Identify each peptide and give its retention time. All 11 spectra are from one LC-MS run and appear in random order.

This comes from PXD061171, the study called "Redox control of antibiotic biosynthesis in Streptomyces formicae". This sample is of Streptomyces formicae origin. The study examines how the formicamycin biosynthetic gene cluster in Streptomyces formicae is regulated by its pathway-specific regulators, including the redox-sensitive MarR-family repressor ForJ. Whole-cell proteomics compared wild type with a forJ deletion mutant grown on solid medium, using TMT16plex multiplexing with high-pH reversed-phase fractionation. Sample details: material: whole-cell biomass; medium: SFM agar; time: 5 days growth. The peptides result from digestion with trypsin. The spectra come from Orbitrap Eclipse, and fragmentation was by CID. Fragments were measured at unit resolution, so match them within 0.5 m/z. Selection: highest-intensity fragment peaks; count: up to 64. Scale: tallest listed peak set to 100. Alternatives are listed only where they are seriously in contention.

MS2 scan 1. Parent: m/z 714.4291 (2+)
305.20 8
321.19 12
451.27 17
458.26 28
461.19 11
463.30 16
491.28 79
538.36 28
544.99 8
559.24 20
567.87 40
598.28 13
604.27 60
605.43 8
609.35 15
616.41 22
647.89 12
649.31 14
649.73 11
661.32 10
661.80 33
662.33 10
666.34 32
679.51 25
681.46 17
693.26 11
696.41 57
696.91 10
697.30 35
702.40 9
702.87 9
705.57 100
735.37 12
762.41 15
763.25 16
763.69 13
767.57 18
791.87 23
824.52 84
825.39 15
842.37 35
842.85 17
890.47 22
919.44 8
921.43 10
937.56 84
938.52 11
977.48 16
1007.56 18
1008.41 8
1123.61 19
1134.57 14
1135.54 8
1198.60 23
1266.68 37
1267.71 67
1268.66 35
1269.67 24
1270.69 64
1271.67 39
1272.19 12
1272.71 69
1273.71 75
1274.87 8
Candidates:
1. (tmtpro)-WLGTGASK(tmtpro)	near certain
Explained peaks: 451.27 [y1], 463.30 [a1], 491.28 [b1], 538.36 [y2], 604.27 [b2], 605.43 [b2 13C], 609.35 [y3], 661.32 [b3], 666.34 [y4], 705.57 [parent-H2O(2+)], 762.41 [b4], 767.57 [y5], 824.52 [y6], 825.39 [y6 13C], 890.47 [b6], 937.56 [y7], 938.52 [y7 13C], 977.48 [b7]
RT (min): 66.1

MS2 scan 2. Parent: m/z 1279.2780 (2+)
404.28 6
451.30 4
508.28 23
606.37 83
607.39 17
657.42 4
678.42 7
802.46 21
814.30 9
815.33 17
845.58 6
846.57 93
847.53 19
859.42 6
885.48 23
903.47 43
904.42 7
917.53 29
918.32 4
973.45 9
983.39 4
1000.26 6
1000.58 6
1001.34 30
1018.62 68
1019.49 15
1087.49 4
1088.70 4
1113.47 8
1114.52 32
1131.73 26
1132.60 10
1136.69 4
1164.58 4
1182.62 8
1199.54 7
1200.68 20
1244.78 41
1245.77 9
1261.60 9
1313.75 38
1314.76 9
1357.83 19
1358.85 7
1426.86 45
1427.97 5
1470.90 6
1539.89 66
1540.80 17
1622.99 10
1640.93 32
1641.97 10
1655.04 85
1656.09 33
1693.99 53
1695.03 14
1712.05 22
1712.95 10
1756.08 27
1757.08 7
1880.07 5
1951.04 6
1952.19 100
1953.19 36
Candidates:
1. (tmtpro)-VSDPVTPSLILITAPAAVGK(tmtpro)	near certain
Explained peaks: 404.28 [b1], 451.30 [y1], 508.28 [y2], 606.37 [b3], 607.39 [y3], 678.42 [y4], 802.46 [b5], 846.57 [y6], 847.53 [y6 13C], 885.48 [b6-H2O], 903.47 [b6], 904.42 [b6 13C], 917.53 [y7], 1018.62 [y8], 1019.49 [y8 13C], 1087.49 [b8], 1131.73 [y9], 1132.60 [y9 13C], 1182.62 [b9-H2O], 1200.68 [b9], 1244.78 [y10], 1245.77 [y10 13C], 1313.75 [b10], 1314.76 [b10 13C], 1357.83 [y11], 1358.85 [y11 13C], 1426.86 [b11], 1427.97 [b11 13C], 1470.90 [y12], 1539.89 [b12], 1540.80 [b12 13C], 1622.99 [b13-H2O], 1640.93 [b13], 1641.97 [b13 13C], 1655.04 [y14], 1656.09 [y14 13C], 1693.99 [b14-H2O], 1695.03 [b14-H2O 13C], 1712.05 [b14], 1712.95 [b14 13C], 1756.08 [y15], 1757.08 [y15 13C], 1880.07 [b16], 1951.04 [b17], 1952.19 [y17], 1953.19 [y17 13C]
RT (min): 98.0

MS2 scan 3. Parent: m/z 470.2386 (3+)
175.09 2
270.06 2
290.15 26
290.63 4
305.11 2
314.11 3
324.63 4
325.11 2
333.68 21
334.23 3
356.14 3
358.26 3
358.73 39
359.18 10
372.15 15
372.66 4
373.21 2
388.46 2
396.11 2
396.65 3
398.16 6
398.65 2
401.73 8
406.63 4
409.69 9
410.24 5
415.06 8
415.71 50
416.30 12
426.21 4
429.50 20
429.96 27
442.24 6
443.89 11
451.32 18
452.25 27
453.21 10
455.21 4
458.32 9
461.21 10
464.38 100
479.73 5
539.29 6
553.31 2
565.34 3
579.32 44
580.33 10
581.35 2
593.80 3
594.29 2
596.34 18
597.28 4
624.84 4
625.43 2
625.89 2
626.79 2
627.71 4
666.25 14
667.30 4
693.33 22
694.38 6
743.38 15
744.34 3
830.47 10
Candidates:
1. (tmtpro)-YAGFSPC(cam)FR	near certain
Explained peaks: 175.09 [y1], 290.15 [y4(2+)], 305.11 [y2-NH3], 333.68 [y5(2+)], 372.15 [b4(2+)], 415.71 [b5(2+)], 539.29 [b2], 579.32 [y4], 580.33 [y4 13C], 596.34 [b3], 597.28 [b3 13C], 666.25 [y5], 667.30 [y5 13C], 743.38 [b4], 744.34 [b4 13C], 830.47 [b5]
RT (min): 70.6

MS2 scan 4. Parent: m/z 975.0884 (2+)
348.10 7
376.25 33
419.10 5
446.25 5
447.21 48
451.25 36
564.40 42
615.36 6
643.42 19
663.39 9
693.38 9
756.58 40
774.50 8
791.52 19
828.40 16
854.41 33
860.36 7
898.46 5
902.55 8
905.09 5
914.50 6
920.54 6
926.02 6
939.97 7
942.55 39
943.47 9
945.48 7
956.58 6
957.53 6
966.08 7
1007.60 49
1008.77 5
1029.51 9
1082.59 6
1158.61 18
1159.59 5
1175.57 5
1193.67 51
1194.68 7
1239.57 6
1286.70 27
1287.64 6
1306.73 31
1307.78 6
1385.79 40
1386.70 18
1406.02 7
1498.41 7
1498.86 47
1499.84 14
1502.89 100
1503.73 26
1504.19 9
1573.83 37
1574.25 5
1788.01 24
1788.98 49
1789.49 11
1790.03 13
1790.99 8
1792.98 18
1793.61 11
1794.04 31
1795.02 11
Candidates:
1. (tmtpro)-AAPVLWSEQVLK(tmtpro)	near certain
Explained peaks: 376.25 [b1], 447.21 [b2], 451.25 [y1], 564.40 [y2], 615.36 [a4], 643.42 [b4], 663.39 [y3], 756.58 [b5], 774.50 [y4-NH3], 791.52 [y4], 902.55 [y5-H2O], 914.50 [a6], 920.54 [y5], 942.55 [b6], 943.47 [b6 13C], 966.08 [parent-H2O(2+)], 1007.60 [y6], 1008.77 [y6 13C], 1029.51 [b7], 1158.61 [b8], 1159.59 [b8 13C], 1175.57 [y7-H2O], 1193.67 [y7], 1194.68 [y7 13C], 1286.70 [b9], 1287.64 [b9 13C], 1306.73 [y8], 1307.78 [y8 13C], 1385.79 [b10], 1386.70 [b10 13C], 1498.86 [b11], 1499.84 [b11 13C], 1502.89 [y10], 1503.73 [y10 13C], 1573.83 [y11]
RT (min): 89.4

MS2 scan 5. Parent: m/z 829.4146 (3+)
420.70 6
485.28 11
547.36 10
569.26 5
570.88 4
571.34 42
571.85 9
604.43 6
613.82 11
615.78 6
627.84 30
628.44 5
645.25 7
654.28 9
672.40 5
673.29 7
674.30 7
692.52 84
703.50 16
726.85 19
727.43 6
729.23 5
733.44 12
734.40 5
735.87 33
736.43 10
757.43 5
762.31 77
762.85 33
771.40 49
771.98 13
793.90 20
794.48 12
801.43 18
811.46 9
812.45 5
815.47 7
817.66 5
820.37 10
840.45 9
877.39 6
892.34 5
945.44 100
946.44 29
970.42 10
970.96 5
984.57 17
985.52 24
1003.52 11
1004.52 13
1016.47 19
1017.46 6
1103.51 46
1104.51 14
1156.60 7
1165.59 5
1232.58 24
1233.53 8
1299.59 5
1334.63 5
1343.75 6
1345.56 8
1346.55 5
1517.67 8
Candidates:
1. (tmtpro)-LWVHEGDLESAPDADC(cam)VLR	near certain
Explained peaks: 420.70 [b4(2+)], 485.28 [b5(2+)], 547.36 [y4], 571.34 [b7(2+)], 604.43 [b2], 627.84 [b8(2+)], 645.25 [y5-NH3], 673.29 [y12(2+)], 692.52 [b9(2+)], 703.50 [b3], 726.85 [b10-H2O(2+)], 733.44 [y6], 734.40 [y6 13C], 735.87 [b10(2+)], 762.31 [b11-H2O(2+)], 771.40 [b11(2+)], 820.37 [b12(2+)], 840.45 [b4], 877.39 [b13(2+)], 892.34 [y16(2+)], 945.44 [y8], 946.44 [y8 13C], 970.42 [b15(2+)], 1016.47 [y9], 1017.46 [y9 13C], 1103.51 [y10], 1104.51 [y10 13C], 1156.60 [b18(2+)], 1232.58 [y11], 1233.53 [y11 13C], 1345.56 [y12], 1346.55 [y12 13C], 1517.67 [y14]
RT (min): 77.8

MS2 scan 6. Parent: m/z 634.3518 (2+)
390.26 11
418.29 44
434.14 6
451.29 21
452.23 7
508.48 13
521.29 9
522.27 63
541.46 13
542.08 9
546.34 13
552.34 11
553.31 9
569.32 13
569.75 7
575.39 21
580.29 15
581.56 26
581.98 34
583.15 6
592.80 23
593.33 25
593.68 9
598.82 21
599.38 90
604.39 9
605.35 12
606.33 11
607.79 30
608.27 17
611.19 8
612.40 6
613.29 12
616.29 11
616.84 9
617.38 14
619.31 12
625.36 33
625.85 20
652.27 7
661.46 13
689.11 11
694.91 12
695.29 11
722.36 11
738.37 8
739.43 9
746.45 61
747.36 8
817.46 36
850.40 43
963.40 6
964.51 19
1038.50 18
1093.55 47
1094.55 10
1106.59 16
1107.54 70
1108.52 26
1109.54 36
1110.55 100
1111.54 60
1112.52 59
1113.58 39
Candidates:
1. (tmtpro)-IQAEAFER	near certain
Explained peaks: 390.26 [a1], 418.29 [b1], 434.14 [y3-NH3], 451.29 [y3], 452.23 [y3 13C], 522.27 [y4], 546.34 [b2], 599.38 [b3-H2O], 617.38 [b3], 625.36 [parent-H2O(2+)], 722.36 [y6], 746.45 [b4], 747.36 [b4 13C], 817.46 [b5], 850.40 [y7], 964.51 [b6], 1093.55 [b7], 1094.55 [b7 13C]
RT (min): 59.3

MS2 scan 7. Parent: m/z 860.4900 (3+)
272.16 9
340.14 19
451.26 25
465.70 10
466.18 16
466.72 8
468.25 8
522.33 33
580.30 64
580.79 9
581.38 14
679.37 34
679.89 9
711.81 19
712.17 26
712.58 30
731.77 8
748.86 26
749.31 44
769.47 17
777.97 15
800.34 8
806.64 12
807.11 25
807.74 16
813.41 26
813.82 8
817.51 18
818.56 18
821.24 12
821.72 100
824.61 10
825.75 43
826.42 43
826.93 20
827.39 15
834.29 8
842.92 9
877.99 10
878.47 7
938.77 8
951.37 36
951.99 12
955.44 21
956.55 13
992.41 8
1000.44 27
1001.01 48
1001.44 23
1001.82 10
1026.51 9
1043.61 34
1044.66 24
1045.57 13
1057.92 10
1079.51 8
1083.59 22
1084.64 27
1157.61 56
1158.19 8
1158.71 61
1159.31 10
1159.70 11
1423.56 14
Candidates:
1. (tmtpro)-ALAAEGLLNPELGAEFVEK(tmtpro)	near certain
Explained peaks: 340.14 [y3(2+)], 451.26 [y1], 522.33 [b8(2+)], 580.30 [y2], 679.37 [y3], 712.17 [y10(2+)], 749.31 [b12(2+)], 800.34 [b6-NH3], 813.41 [b14(2+)], 817.51 [b6], 825.75 [y12(2+)], 826.42 [y4], 951.37 [b16(2+)], 955.44 [y5], 956.55 [y5 13C], 1001.01 [b17(2+)], 1026.51 [y6], 1043.61 [b8], 1044.66 [b8 13C], 1083.59 [y7], 1157.61 [b9]
RT (min): 98.6

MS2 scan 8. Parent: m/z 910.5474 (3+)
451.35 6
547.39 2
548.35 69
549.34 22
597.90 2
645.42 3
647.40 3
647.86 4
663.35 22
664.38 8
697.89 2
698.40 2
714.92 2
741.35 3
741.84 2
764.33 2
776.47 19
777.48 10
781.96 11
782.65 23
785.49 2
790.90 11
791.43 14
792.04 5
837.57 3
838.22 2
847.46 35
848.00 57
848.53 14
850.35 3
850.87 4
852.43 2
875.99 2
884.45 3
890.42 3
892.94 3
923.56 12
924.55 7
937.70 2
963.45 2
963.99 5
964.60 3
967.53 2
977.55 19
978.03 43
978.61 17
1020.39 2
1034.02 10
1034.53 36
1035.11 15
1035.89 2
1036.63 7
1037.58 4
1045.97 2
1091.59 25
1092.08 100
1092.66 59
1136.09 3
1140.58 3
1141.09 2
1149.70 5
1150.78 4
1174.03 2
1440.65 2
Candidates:
1. (tmtpro)-K(tmtpro)DDQVVTSVLLFLDPK(tmtpro)	near certain
Explained peaks: 451.35 [y1], 548.35 [y2], 549.34 [y2 13C], 645.42 [y3-H2O], 647.40 [b6(2+)], 663.35 [y3], 664.38 [y3 13C], 697.89 [b7(2+)], 741.35 [b8(2+)], 776.47 [y4], 777.48 [y4 13C], 781.96 [b9-H2O(2+)], 791.43 [b9(2+)], 848.00 [b10(2+)], 923.56 [y5], 924.55 [y5 13C], 967.53 [b3], 978.03 [b12(2+)], 1034.53 [b13(2+)], 1036.63 [y6], 1037.58 [y6 13C], 1092.08 [b14(2+)], 1149.70 [y7], 1150.78 [y7 13C]
RT (min): 105.5

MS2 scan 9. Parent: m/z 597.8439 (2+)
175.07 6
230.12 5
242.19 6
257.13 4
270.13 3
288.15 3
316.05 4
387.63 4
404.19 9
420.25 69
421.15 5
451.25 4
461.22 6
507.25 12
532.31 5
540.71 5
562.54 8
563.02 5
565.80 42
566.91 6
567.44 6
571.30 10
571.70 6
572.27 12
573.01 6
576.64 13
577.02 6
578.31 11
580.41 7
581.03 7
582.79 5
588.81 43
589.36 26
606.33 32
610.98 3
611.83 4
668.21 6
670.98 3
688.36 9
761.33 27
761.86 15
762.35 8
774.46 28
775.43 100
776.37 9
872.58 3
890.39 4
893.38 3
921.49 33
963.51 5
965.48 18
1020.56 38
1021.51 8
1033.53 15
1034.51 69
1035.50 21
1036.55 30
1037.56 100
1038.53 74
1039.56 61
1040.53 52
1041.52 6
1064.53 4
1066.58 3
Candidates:
1. (tmtpro)-DSVPAFVR	near certain
Explained peaks: 175.07 [y1], 257.13 [y2-NH3], 404.19 [y3-NH3], 420.25 [b1], 507.25 [b2], 571.30 [y5-H2O], 572.27 [y5-NH3], 578.31 [a3], 588.81 [parent-H2O(2+)], 589.36 [y5], 606.33 [b3], 688.36 [y6], 774.46 [b5], 775.43 [y7], 776.37 [y7 13C], 921.49 [b6], 1020.56 [b7], 1021.51 [b7 13C]
RT (min): 63.1

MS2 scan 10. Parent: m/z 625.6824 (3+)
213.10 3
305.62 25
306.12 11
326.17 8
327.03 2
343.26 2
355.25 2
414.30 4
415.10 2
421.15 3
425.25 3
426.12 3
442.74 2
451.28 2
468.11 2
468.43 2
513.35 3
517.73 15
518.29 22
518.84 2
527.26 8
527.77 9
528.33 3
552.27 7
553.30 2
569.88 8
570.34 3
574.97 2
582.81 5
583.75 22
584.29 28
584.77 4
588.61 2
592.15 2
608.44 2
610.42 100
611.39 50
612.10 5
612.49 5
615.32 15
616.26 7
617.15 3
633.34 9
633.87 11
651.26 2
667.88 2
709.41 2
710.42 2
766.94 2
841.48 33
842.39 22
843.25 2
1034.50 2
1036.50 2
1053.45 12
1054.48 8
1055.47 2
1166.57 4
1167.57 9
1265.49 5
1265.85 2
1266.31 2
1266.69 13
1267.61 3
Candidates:
1. (tmtpro)-YFPEPDLVPVAPAR	near certain
Explained peaks: 305.62 [y6(2+)], 326.17 [y3-NH3], 343.26 [y3], 414.30 [y4], 468.11 [b1], 513.35 [y5], 518.29 [y10(2+)], 584.29 [b7(2+)], 610.42 [y6], 611.39 [y6 13C], 615.32 [b2], 616.26 [b2 13C], 633.34 [b8(2+)], 709.41 [y7], 841.48 [b4], 842.39 [b4 13C], 1034.50 [y10], 1053.45 [b6], 1054.48 [b6 13C], 1166.57 [b7], 1265.49 [b8]
RT (min): 85.7

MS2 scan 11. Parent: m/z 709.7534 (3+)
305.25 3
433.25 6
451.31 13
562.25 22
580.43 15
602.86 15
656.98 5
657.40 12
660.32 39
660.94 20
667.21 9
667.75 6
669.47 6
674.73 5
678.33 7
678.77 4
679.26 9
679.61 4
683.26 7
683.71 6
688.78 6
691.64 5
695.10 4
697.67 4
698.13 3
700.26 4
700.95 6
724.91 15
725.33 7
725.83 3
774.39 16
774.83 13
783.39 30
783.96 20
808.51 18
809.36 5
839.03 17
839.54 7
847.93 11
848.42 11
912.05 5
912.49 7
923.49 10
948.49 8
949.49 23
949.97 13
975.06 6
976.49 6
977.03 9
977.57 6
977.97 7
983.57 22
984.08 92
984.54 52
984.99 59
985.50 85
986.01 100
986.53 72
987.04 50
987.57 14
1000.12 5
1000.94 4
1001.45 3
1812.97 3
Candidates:
1. (tmtpro)-QEPLK(tmtpro)DEVEK(tmtpro)	near certain
Explained peaks: 433.25 [b1], 451.31 [y1], 562.25 [b2], 580.43 [y2], 602.86 [b5(2+)], 660.32 [b6(2+)], 669.47 [y6-H2O(2+)], 678.33 [y6(2+)], 679.26 [y3], 724.91 [b7(2+)], 774.39 [b8(2+) or y8-H2O(2+)], 783.39 [y8(2+)], 808.51 [y4], 809.36 [y4 13C], 839.03 [b9(2+) or y9-H2O(2+)], 848.42 [y9(2+)], 923.49 [y5]
RT (min): 57.8